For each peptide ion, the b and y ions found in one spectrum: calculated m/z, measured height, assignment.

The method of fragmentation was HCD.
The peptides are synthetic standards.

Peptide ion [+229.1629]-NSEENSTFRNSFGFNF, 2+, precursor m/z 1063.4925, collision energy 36
BEGIN PEAKS
166.086 [6] [y1]
280.129 [30] [y2]
344.213 [100] [b1]
431.245 [56] [b2]
560.288 [82] [b3]
647.815 [51] [b9++]
689.330 [74] [b4]
704.836 [27] [b10++]
748.352 [19] [b11++]
803.373 [62] [b5]
821.887 [23] [b12++]
850.397 [62] [b13++]
890.405 [35] [b6]
923.932 [34] [b14++]
980.953 [66] [b15++]
991.453 [48] [b7]
1135.532 [36] [y9]
1138.521 [41] [b8]
1236.580 [21] [y10]
1323.612 [30] [y11]
1437.655 [38] [y12]
1566.697 [24] [y13]
1642.766 [9] [b12]
1695.740 [9] [y14]
1782.772 [16] [y15]
END PEAKS

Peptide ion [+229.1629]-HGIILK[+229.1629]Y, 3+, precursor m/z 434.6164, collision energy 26
BEGIN PEAKS
182.081 [8] [y1]
184.118 [2] [b1++]
212.629 [4] [b2++]
269.171 [18] [b3++]
325.713 [20] [b4++]
326.715 [2] [y3++]
367.229 [3] [b1]
382.255 [2] [b5++]
424.251 [32] [b2]
537.335 [100] [b3]
539.339 [87] [y2]
560.884 [10] [b6++]
650.419 [46] [b4]
652.423 [71] [y3]
763.503 [1] [b5]
765.507 [20] [y4]
END PEAKS

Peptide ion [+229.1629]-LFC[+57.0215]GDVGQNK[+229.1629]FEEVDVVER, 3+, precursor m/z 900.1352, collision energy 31
BEGIN PEAKS
175.119 [60] [y1]
343.254 [40] [b1]
502.298 [100] [y4]
822.402 [60] [b5]
939.002 [40] [y14++]
1099.054 [20] [b15++]
END PEAKS

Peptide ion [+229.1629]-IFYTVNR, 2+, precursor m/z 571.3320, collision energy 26
BEGIN PEAKS
175.119 [75] [y1]
289.162 [6] [y2]
343.254 [78] [b1]
388.230 [4] [y3]
489.278 [10] [y4]
490.323 [28] [b2]
652.341 [21] [y5]
653.386 [27] [b3]
754.434 [52] [b4]
799.410 [100] [y6]
853.502 [52] [b5]
967.545 [55] [b6]
END PEAKS

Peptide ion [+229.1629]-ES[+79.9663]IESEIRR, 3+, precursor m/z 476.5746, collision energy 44
BEGIN PEAKS
166.114 [3] [y2++]
175.119 [100] [y1]
222.656 [62] [y3++]
287.177 [4] [y4++]
330.693 [39] [y5++]
331.220 [15] [y2]
359.213 [36] [b1]
395.214 [7] [y6++]
444.304 [5] [y3]
451.756 [6] [y7++]
526.211 [3] [b2]
573.347 [2] [y4]
660.379 [10] [y5]
789.421 [4] [y6]
END PEAKS

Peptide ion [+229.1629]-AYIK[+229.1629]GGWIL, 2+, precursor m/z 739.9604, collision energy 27
BEGIN PEAKS
245.186 [2] [y2]
301.207 [12] [b1]
464.271 [7] [b2]
467.810 [12] [b4++]
496.321 [4] [b5++]
524.831 [7] [b6++]
577.355 [6] [b3]
617.871 [54] [b7++]
674.413 [100] [b8++]
902.566 [6] [y6]
1015.650 [3] [y7]
1048.656 [1] [b6]
1178.714 [5] [y8]
1234.735 [1] [b7]
END PEAKS

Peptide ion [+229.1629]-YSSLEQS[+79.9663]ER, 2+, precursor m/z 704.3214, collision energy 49
BEGIN PEAKS
175.119 [100] [y1]
304.162 [21] [y2]
393.234 [41] [b1]
480.266 [44] [b2]
567.298 [82] [b3]
680.382 [19] [b4]
809.424 [11] [b5]
END PEAKS

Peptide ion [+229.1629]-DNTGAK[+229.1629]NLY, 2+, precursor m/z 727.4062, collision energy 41
BEGIN PEAKS
182.081 [2] [y1]
345.197 [100] [b1]
459.240 [60] [b2]
523.306 [35] [b6++]
560.288 [44] [b3]
580.327 [68] [b7++]
617.309 [78] [b4]
636.869 [10] [b8++]
688.346 [82] [b5]
766.466 [33] [y4]
837.503 [16] [y5]
894.525 [33] [y6]
995.572 [13] [y7]
1109.615 [25] [y8]
END PEAKS

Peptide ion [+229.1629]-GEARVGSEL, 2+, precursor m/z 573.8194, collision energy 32
BEGIN PEAKS
132.102 [8] [y1]
261.145 [5] [y2]
287.192 [5] [b1]
322.190 [30] [b4++]
348.177 [3] [y3]
371.724 [6] [b5++]
400.235 [5] [b6++]
405.198 [1] [y4]
416.234 [48] [b2]
443.751 [11] [b7++]
487.271 [7] [b3]
504.266 [4] [y5]
508.272 [100] [b8++]
643.372 [2] [b4]
731.405 [38] [y7]
860.447 [4] [y8]
END PEAKS

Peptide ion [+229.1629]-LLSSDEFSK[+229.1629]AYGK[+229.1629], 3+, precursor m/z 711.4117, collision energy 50
BEGIN PEAKS
343.254 [100] [b1]
376.276 [21] [y1]
433.297 [31] [y2]
456.338 [38] [b2]
543.370 [19] [b3]
596.361 [22] [y3]
630.402 [6] [b4]
667.398 [21] [y4]
733.419 [3] [b9++]
745.429 [47] [b5]
874.472 [21] [b6]
1021.540 [6] [b7]
1108.572 [3] [b8]
END PEAKS

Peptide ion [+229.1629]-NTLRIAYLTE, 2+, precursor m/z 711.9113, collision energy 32
BEGIN PEAKS
148.060 [12] [y1]
249.108 [62] [y2]
344.213 [12] [b1]
449.787 [25] [b6++]
531.319 [75] [b7++]
587.861 [100] [b8++]
638.385 [100] [b9++]
1061.630 [12] [b7]
1174.715 [12] [b8]
END PEAKS

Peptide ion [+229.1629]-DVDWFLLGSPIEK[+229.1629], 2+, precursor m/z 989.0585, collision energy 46
BEGIN PEAKS
345.197 [49] [b1]
376.276 [17] [y1]
444.266 [12] [b2]
505.318 [11] [y2]
559.292 [100] [b3]
618.402 [2] [y3]
715.455 [10] [y4]
745.372 [25] [b4]
802.487 [2] [y5]
859.509 [4] [y6]
892.440 [17] [b5]
972.593 [1] [y7]
1005.524 [5] [b6]
END PEAKS

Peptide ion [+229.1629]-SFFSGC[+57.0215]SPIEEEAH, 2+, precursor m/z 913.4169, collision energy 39
BEGIN PEAKS
156.077 [100] [y1]
227.114 [27] [y2]
317.202 [16] [b1]
356.156 [5] [y3]
464.271 [16] [b2]
485.199 [4] [y4]
611.339 [18] [b3]
614.242 [2] [y5]
698.371 [11] [b4]
755.393 [10] [b5]
915.423 [17] [b6]
1002.455 [23] [b7]
1099.508 [1] [b8]
1212.592 [4] [b9]
1341.635 [3] [b10]
1470.677 [1] [b11]
1599.720 [2] [b12]
END PEAKS